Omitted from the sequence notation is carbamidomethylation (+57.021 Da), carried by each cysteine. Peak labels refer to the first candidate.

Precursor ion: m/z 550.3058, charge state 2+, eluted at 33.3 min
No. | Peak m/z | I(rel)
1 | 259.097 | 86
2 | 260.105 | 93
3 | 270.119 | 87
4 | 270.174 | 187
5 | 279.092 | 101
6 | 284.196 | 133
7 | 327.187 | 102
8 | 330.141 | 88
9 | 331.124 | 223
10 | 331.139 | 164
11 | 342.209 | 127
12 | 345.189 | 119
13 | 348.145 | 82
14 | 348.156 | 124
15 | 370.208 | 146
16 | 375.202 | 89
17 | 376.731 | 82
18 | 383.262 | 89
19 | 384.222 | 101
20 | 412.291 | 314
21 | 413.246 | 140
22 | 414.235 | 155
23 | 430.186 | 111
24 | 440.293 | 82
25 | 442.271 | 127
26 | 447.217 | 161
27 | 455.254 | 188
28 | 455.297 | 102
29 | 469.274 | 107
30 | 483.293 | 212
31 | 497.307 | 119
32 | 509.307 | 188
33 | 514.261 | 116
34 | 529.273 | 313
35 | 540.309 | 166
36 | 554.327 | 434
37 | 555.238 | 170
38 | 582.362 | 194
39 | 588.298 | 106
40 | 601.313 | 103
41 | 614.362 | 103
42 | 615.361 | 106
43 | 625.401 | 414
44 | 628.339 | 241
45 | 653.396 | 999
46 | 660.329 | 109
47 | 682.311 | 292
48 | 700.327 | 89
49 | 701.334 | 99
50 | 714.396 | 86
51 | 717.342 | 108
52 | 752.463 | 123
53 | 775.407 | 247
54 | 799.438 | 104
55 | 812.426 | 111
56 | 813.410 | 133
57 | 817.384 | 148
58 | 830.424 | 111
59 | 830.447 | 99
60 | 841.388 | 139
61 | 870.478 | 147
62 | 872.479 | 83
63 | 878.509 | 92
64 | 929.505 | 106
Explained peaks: b8 = 653.396, b7 = 554.327, a8 = 625.401, a5 = 412.291, y4-NH3 = 331.124, y5 = 447.217, int. AVL = 284.196, y10-NH3 = 813.410, y4 = 348.156, b9 = 752.463, b6 = 497.307, y5-NH3 = 430.186, y10-H2O = 812.426, y8 = 660.329, y9 = 717.342, y11 = 929.505, y10 = 830.447, b11-H2O = 878.509, b4 = 383.262, y9-NH3 = 700.327, y4-H2O = 330.141, b5 = 440.293
Proposed sequence: VAVLGGGVVGSNA
Estimated confidence: 99%
PTMs: none
Formula: C47H82N14O16
Precursor error: -5.7 ppm
Explained intensity: 42%
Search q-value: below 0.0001
Protein: Alanine dehydrogenase (CCNA_03689, A0A0H3CC84)
Taxon: Caulobacter vibrioides
Measured neutral mass: 1098.597 Da
Specificity: one end was not made by the enzyme

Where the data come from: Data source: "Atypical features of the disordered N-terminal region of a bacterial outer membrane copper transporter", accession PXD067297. The sample was obtained from Caulobacter vibrioides NA1000. Conditions of this sample: strain: NA1000; medium: PYE. The enzyme used for digestion was trypsin. The mass spectrometer was timsTOF Pro.